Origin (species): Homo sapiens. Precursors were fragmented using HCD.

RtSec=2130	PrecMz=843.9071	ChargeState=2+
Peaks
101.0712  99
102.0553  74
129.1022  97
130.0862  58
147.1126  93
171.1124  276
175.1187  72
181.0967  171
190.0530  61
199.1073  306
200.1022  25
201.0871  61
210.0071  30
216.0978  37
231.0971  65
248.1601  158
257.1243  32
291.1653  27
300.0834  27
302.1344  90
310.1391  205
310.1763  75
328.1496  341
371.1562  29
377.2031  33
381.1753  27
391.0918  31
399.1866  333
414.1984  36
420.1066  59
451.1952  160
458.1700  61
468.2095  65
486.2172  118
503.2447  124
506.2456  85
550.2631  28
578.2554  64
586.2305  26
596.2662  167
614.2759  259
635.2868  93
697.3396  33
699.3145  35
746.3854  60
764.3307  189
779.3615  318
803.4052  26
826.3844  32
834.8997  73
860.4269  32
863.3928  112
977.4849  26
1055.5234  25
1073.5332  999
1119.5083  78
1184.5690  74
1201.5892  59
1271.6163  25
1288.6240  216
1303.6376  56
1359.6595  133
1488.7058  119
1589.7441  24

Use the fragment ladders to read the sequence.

Precursor: m/z 843.9071; charge: 2+; neutral mass: 1685.800 Da.

The y series goes from the C-terminus, and its starting value is water plus a proton (19.018):
y1 147.1126: +128.0948 = K
y2 248.1601: +101.0475 = T
y3 377.2031: +129.0430 = E
y4 506.2456: +129.0425 = E
y5 635.2868: +129.0412 = E
y6 764.3307: +129.0439 = E
y7 863.3928: +99.0621 = V
y9 1073.5332: +210.1404 = perhaps L/I + P (order unknown)
y10 1201.5892: +128.0560 = Q
y11 1288.6240: +87.0348 = S
y12 1359.6595: +71.0355 = A
y13 1488.7058: +129.0463 = E
y14 1589.7441: +101.0383 = T
Last y ion to MH+: 97.06 = P

b ions: N-terminus first, starting mass one proton (1.007):
b2 199.1073: +198.1000 = perhaps P + T (order unknown)
b3 328.1496: +129.0423 = E
b4 399.1866: +71.0370 = A
b5 486.2172: +87.0306 = S
b6 614.2759: +128.0587 = Q

What the steps support is PTEASQ<210.1404>VEEEETK; they leave the rest open.

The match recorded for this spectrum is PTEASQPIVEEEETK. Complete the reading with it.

Gap 210.1404 -> PI (210.137)
The peptide's calculated mass is 1685.800 Da.

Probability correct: 99%
Fragment assignments: {"147.11": "y(1)", "248.16": "y(2)", "377.20": "y(3)", "506.25": "y(4)", "635.29": "y(5)", "764.33": "y(6)", "863.39": "y(7)", "1073.53": "y(9)", "1201.59": "y(10)", "1288.62": "y(11)", "1359.66": "y(12)", "1488.71": "y(13)", "1589.74": "y(14)", "199.11": "b(2)", "328.15": "b(3)", "399.19": "b(4)", "486.22": "b(5)", "614.28": "b(6)", "129.10": "y(1)-H2O", "130.09": "y(1)-NH3", "1055.52": "y(9)-H2O", "1184.57": "y(10)-NH3", "181.10": "b(2)-H2O", "310.14": "b(3)-H2O", "381.18": "b(4)-H2O", "468.21": "b(5)-H2O", "596.27": "b(6)-H2O", "171.11": "a(2)", "834.90": "p-H2O^2+", "201.09": "internal EA", "216.10": "internal SQ", "231.10": "internal TE", "302.13": "internal TEA", "697.34": "internal PIVEEE", "101.07": "immonium Q", "102.06": "immonium E"}